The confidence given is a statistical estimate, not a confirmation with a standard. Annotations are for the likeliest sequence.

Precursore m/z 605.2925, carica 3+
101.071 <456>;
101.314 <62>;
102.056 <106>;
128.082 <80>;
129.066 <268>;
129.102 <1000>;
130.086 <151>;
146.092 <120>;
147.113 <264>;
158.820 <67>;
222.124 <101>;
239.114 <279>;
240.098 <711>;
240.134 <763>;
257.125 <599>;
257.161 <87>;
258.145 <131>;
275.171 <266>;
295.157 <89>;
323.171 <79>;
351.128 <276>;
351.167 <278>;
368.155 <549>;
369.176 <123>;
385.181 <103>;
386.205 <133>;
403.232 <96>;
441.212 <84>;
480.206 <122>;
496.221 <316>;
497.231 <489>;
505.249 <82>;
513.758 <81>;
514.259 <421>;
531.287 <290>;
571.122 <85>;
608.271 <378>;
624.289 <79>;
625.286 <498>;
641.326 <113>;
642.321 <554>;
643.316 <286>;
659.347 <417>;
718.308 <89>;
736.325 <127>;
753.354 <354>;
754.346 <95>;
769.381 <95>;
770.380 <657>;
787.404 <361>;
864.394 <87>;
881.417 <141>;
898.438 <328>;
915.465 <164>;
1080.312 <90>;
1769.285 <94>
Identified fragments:
mz,ion
129.102,y1-H2O
240.134,b2-H2O
770.380,y6-NH3
257.125,internal-QQ
642.321,y5-NH3
497.231,b4-H2O
101.071,Q immonium
514.259,y4-NH3
659.347,y5
787.404,y6
753.354,b6-H2O
898.438,y7-NH3
531.287,y4
275.171,y2
147.113,y1
915.465,y7
130.086,y1-NH3
881.417,b7-H2O
386.205,y3-NH3
258.145,b2
369.176,b3-H2O
102.056,a1
385.181,internal-QQQ
403.232,y3
257.161,y2-H2O
441.212,b7-H2O(2+)
ID: EKEQQQQQQQQQQK (probable)
PTMs: none
Intensity explained: 60%
Cleavages seen: 8 of 13
Species: Homo sapiens
Neutral mass: 1812.856 Da
Order not fixed by the main ion series: E1-K2, E3-Q7

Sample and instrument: Derived from Homo sapiens. Sample details: material: cell line; strain: PEO4. Proteolysis was carried out with trypsin. The method of fragmentation was HCD.